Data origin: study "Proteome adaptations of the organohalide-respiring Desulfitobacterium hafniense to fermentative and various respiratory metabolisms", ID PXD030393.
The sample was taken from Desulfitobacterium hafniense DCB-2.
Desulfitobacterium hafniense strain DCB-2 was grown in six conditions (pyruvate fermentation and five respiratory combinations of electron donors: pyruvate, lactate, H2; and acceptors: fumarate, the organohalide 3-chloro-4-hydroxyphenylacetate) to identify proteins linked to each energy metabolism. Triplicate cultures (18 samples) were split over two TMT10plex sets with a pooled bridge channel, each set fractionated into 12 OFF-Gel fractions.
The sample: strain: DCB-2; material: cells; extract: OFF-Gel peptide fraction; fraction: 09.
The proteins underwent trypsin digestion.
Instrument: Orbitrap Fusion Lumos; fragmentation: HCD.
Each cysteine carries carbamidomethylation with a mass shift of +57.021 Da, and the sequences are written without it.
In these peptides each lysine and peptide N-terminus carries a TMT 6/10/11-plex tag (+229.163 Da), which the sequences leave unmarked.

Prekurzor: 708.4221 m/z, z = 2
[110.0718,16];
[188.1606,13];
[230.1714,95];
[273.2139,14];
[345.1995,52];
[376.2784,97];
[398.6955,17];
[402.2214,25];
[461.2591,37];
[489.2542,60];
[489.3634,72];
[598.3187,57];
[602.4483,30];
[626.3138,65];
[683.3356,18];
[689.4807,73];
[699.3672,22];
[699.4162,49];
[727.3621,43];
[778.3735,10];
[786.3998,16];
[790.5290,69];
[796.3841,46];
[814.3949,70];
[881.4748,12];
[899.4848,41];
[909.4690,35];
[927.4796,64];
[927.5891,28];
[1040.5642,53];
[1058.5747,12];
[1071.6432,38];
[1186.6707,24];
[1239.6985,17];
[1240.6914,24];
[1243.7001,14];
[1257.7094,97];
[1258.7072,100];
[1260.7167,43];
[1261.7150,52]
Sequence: DGSHTSIIK (99%)
Mods: only the fixed ones
Matched intensity: 74%
Bonds covered: 8 of 8
Neutral mass: 1414.830 Da
Stretches of unproven order: none
Labelled peaks:
[110.0718,16] "imm H";
[188.1606,13] "n/a";
[230.1714,95] "cleaved tag";
[273.2139,14] "n/a";
[345.1995,52] "b1";
[376.2784,97] "y1";
[398.6955,17] "b6-18(2+)";
[402.2214,25] "b2";
[461.2591,37] "a3";
[489.2542,60] "b3";
[489.3634,72] "y2";
[598.3187,57] "a4";
[602.4483,30] "y3";
[626.3138,65] "b4";
[683.3356,18] "n/a";
[689.4807,73] "y4";
[699.3672,22] "a5";
[699.4162,49] "prec-18(2+)";
[727.3621,43] "b5";
[778.3735,10] "n/a";
[786.3998,16] "a6";
[790.5290,69] "y5";
[796.3841,46] "b6-18";
[814.3949,70] "b6";
[881.4748,12] "n/a";
[899.4848,41] "a7";
[909.4690,35] "b7-18";
[927.4796,64] "b7";
[927.5891,28] "y6";
[1040.5642,53] "b8";
[1058.5747,12] "n/a";
[1071.6432,38] "y8";
[1186.6707,24] "n/a";
[1239.6985,17] "n/a";
[1240.6914,24] "n/a";
[1243.7001,14] "n/a";
[1257.7094,97] "n/a";
[1258.7072,100] "n/a";
[1260.7167,43] "n/a";
[1261.7150,52] "n/a"